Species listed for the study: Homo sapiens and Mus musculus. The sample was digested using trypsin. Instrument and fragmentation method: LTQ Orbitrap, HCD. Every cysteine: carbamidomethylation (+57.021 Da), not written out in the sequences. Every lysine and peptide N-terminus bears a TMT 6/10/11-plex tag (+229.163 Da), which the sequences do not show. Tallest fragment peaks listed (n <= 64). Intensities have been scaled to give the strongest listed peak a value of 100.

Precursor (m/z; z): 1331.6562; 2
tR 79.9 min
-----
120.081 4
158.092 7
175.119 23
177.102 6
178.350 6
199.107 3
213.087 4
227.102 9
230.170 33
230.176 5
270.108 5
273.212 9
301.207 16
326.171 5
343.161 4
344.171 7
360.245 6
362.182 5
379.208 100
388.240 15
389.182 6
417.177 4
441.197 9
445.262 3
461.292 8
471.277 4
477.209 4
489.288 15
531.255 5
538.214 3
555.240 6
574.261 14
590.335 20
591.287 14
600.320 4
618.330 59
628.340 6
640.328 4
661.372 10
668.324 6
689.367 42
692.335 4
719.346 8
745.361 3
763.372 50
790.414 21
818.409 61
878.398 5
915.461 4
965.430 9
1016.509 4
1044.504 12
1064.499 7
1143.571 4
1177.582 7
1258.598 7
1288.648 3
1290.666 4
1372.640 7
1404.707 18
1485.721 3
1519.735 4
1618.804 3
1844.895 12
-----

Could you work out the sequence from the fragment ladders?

The precursor sits at m/z 1331.6562 with charge 2+, so the neutral mass is 2661.298 Da.

The y ions, taken from the C-terminus, build up from water plus a proton (19.018):
y1 175.119: +156.101 = R
y3 379.208: +204.089 = tentatively F + G, order unknown
y5 591.287: +212.079 = tentatively D + P, order unknown
y6 692.335: +101.048 = T
y7 763.372: +71.037 = A
y8 878.398: +115.026 = D
y9 965.430: +87.032 = S
y10 1064.499: +99.069 = V
y11 1177.582: +113.083 = L/I
y12 1290.666: +113.084 = L/I
y13 1404.707: +114.041 = N
y14 1519.735: +115.028 = D
y15 1618.804: +99.069 = V
y17 1844.895: +226.091 = tentatively E + P, order unknown
Remaining mass between the last y ion and MH+: 817.41 = a gap, not read here

In the b series, reading runs from the N-terminus and begins at a proton (1.007):
b1 301.207: +300.200 = A with the terminal +229.16
b2 388.240: +87.033 = S
b3 489.288: +101.048 = T
b4 618.330: +129.042 = E
b5 689.367: +71.037 = A
b6 818.409: +129.042 = E
b7 915.461: +97.052 = P
b8 1044.504: +129.043 = E
b9 1143.571: +99.067 = V
b10 1258.598: +115.027 = D
b11 1372.640: +114.042 = N
b12 1485.721: +113.081 = L/I

Putting the steps together: ASTEAEPEVDNLLVSDAT[212.079 Da][204.089 Da]R. This is not a full sequence. Any L could be I.

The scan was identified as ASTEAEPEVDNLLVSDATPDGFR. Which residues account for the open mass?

212.079 Da is PD, whose residues add up to 212.080.
204.089 Da is GF, whose residues add up to 204.090.
Calculated mass 2661.297 Da; observed 2661.298 Da.

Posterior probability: 99%
Interpreted peaks:
m/z 120.081: immonium F
m/z 158.092: y1-NH3
m/z 175.119: y1
m/z 199.107: int. TP
m/z 213.087: int. PD
m/z 227.102: int. EP
m/z 230.170: tag ion
m/z 270.108: int. PDG
m/z 273.212: a1
m/z 301.207: b1
m/z 326.171: int. PEV
m/z 343.161: int. DNL
m/z 360.245: a2
m/z 362.182: y3-NH3
m/z 379.208: y3
m/z 388.240: b2
m/z 417.177: int. PDGF
m/z 441.197: int. PEVD
m/z 461.292: a3
m/z 471.277: b3-H2O
m/z 477.209: y4-NH3
m/z 489.288: b3
m/z 555.240: int. PEVDN
m/z 574.261: y5-NH3
m/z 590.335: a4
m/z 591.287: y5
m/z 600.320: b4-H2O
m/z 618.330: b4
m/z 661.372: a5
m/z 668.324: int. PEVDNL
m/z 689.367: b5
m/z 692.335: y6
m/z 745.361: y7-H2O
m/z 763.372: y7
m/z 790.414: a6
m/z 818.409: b6
m/z 878.398: y8
m/z 915.461: b7
m/z 965.430: y9
m/z 1016.509: a8
m/z 1044.504: b8
m/z 1064.499: y10
m/z 1143.571: b9
m/z 1177.582: y11
m/z 1258.598: b10
m/z 1290.666: y12
m/z 1372.640: b11
m/z 1404.707: y13
m/z 1485.721: b12
m/z 1519.735: y14
m/z 1618.804: y15
m/z 1844.895: y17